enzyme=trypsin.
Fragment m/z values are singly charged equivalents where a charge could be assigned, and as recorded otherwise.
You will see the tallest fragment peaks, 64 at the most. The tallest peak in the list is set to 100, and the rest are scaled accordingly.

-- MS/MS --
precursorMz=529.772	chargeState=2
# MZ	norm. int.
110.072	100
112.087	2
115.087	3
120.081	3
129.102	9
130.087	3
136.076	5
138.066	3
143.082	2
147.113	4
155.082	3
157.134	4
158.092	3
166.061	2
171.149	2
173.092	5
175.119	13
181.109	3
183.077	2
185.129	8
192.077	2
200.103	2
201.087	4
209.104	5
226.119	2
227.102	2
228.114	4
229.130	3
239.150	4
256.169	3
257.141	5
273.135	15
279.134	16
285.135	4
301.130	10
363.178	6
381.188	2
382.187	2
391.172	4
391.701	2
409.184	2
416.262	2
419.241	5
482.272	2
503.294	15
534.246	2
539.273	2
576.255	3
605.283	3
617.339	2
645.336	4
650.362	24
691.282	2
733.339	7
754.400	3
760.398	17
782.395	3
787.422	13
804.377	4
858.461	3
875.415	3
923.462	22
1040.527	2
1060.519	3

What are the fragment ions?
175.119: y_1, 416.262: y_4, 503.294: y_5, 650.362: y_6, 787.422: y_7, 858.461: y_8, 201.087: b_2, 409.184: b_4, 158.092: y_1-NH3, 229.130: y_2-NH3, 183.077: b_2-H2O, 391.172: b_4-H2O, 173.092: a_2, 381.188: a_4, 115.087: internal AA-CO, 143.082: internal AA, 181.109: internal AH-CO, 209.104: internal AH, 257.141: internal HF-CO, 285.135: internal HF, 110.072: Imm-H, 112.087: Imm-R-NH3, 120.081: Imm-F

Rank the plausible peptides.
  EAAHFSAVAR (99%)

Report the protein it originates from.
Rab GTPase-activating protein 1-like isoform X1 (LOC118262448, A0A9R0EFJ2, Spodoptera frugiperda), residues 919 to 928 (shared; other genes: 1).